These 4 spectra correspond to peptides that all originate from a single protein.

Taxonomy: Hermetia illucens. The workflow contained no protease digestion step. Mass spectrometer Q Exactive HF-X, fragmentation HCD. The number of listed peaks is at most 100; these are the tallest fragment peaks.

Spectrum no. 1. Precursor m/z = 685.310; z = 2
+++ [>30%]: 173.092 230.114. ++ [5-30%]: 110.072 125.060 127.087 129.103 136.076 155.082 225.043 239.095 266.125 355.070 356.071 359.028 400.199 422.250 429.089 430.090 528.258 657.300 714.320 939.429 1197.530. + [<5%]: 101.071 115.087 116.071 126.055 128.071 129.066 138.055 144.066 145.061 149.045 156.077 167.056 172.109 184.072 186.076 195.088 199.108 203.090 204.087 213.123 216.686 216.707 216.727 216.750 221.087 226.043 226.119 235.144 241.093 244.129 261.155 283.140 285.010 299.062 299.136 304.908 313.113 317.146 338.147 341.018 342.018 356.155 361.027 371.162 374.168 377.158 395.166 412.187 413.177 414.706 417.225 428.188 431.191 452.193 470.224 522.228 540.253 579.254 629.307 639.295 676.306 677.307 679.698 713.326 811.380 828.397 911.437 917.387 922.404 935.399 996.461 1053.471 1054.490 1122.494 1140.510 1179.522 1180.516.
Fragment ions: 173.092 = y2, 230.114 = y3, 317.146 = y4, 374.168 = y5, 431.191 = y6, 713.326 = y9, 400.199 = b3, 528.258 = b4, 657.300 = b5, 714.320 = b6, 811.380 = b7, 939.429 = b8, 470.224 = b8++, 996.461 = b9, 1053.471 = b10, 1140.510 = b11, 1197.530 = b12, 155.082 = y2-H2O, 299.136 = y4-H2O, 356.155 = y5-H2O, 413.177 = y6-H2O, 639.295 = b5-H2O, 922.404 = b8-NH3, 1122.494 = b11-H2O, 1179.522 = b12-H2O, 1180.516 = b12-NH3, 235.144 = a2, 629.307 = a5, 911.437 = a8, 676.306 = prec-H2O++, 145.061 = GS internal, 226.119 = PQ internal, 266.125 = HQ internal, 283.140 = GPQ internal, 377.158 = HQE-H2O internal, 395.166 = HQE internal, 412.187 = QEGP internal, 452.193 = HQEG internal, 101.071 = immonium Q, 110.072 = immonium H, 136.076 = immonium Y
Candidate: YVHQEGPQGGSGPG [confident]

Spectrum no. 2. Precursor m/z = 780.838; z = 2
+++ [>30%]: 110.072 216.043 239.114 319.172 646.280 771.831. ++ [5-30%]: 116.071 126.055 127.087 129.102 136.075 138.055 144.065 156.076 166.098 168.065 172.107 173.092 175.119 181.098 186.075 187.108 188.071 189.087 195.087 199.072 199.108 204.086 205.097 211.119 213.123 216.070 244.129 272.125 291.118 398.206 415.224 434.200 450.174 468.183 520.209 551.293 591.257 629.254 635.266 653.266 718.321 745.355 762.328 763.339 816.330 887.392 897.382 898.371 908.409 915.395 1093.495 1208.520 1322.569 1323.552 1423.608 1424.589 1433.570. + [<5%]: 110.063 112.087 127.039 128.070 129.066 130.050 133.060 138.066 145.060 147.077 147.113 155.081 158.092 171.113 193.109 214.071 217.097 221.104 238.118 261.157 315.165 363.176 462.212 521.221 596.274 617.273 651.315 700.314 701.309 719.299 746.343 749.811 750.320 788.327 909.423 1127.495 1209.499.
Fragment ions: 175.119 = y1, 319.172 = y3, 434.200 = y4, 646.280 = y6, 745.355 = y7, 908.409 = y8, 1093.495 = y10, 1208.520 = y11, 1322.569 = y12, 1423.608 = y13, 239.114 = b2, 468.183 = b4, 653.266 = b6, 816.330 = b7, 915.395 = b8, 158.092 = y1-NH3, 629.254 = y6-NH3, 221.104 = b2-H2O, 450.174 = b4-H2O, 897.382 = b8-H2O, 898.371 = b8-NH3, 211.119 = a2, 771.831 = prec-H2O++, 145.060 = SG internal, 110.072 = immonium H, 112.087 = immonium R-NH3, 136.075 = immonium Y
Candidate: HTNDGQYVPDDSGR [confident]

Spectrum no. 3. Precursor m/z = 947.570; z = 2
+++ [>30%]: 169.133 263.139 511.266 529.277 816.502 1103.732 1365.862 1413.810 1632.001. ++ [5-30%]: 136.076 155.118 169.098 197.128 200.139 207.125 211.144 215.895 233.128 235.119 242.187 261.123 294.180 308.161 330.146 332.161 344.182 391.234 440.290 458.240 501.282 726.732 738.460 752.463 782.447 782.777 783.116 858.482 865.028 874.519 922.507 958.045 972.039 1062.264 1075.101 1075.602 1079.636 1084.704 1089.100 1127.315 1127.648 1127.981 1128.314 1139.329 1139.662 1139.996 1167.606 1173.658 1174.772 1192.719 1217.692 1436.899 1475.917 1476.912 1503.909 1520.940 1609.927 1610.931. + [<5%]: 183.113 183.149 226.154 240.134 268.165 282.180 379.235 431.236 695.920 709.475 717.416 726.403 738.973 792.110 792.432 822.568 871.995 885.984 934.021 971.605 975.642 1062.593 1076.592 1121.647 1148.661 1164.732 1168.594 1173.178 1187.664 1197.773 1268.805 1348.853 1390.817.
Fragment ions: 263.139 = y2, 391.234 = y3, 971.605 = y8, 1197.773 = y10, 1268.805 = y11, 1365.862 = y12, 1436.899 = y13, 330.146 = b3, 458.240 = b4, 529.277 = b5, 1079.636 = b10, 1192.719 = b11, 1390.817 = b13, 695.920 = b13++, 1503.909 = b14, 752.463 = b14++, 1632.001 = b15, 816.502 = b15++, 865.028 = b16++, 511.266 = b5-H2O, 501.282 = a5, 1164.732 = a11, 1475.917 = a14, 240.134 = APA internal, 282.180 = PAL internal, 440.290 = PTLK internal, 1476.912 = a14 iso1
Candidate: [Gln->pyro-Glu]-QFAKAPALLRLPTLKPF [confident]

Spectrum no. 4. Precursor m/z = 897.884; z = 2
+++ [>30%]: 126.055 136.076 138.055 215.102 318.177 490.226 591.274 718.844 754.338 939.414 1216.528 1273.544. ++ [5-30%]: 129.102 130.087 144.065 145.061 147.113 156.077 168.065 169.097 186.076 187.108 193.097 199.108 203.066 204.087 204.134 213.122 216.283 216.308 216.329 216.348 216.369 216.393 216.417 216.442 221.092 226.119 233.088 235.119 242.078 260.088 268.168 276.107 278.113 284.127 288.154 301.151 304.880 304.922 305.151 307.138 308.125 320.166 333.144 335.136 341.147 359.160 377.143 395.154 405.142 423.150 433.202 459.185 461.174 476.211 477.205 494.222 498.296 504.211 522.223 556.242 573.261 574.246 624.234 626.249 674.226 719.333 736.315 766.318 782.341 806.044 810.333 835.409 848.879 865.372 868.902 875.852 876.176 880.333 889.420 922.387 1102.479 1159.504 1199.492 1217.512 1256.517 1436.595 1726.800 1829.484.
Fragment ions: 147.113 = y1, 204.134 = y2, 318.177 = y3, 433.202 = y4, 490.226 = y5, 591.274 = y6, 754.338 = y7, 939.414 = y9, 1102.479 = y10, 1159.504 = y11, 1216.528 = y12, 1273.544 = y13, 1436.595 = y14, 215.102 = b2, 359.160 = b4, 522.223 = b5, 129.102 = y1-H2O, 130.087 = y1-NH3, 301.151 = y3-NH3, 573.261 = y6-H2O, 574.246 = y6-NH3, 736.315 = y7-H2O, 865.372 = y8-NH3, 922.387 = y9-NH3, 1199.492 = y12-NH3, 1256.517 = y13-NH3, 284.127 = b3-H2O, 341.147 = b4-H2O, 504.211 = b5-H2O, 187.108 = a2, 494.222 = a5, 145.061 = SG internal, 193.097 = GY-CO internal, 203.066 = DS internal, 221.092 = GY internal, 242.078 = DSG-H2O internal, 260.088 = DSG internal, 278.113 = GYG internal, 308.125 = SGY internal, 335.136 = GYGG internal, 423.150 = DSGY internal, 136.076 = immonium Y
Candidate: VDSGYGGGYGQYTGDNGK [confident]

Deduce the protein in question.
Larval cuticle protein LCP-30 (HERILL_LOCUS123, A0A7R8YL41).

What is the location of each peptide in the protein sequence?
QFAKAPALLRLPTLKPF (17-33), HTNDGQYVPDDSGR (64-77), VDSGYGGGYGQYTGDNGK (81-98), YVHQEGPQGGSGPG (106-119).

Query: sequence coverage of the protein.
26% coverage, from 63 of 240 residues.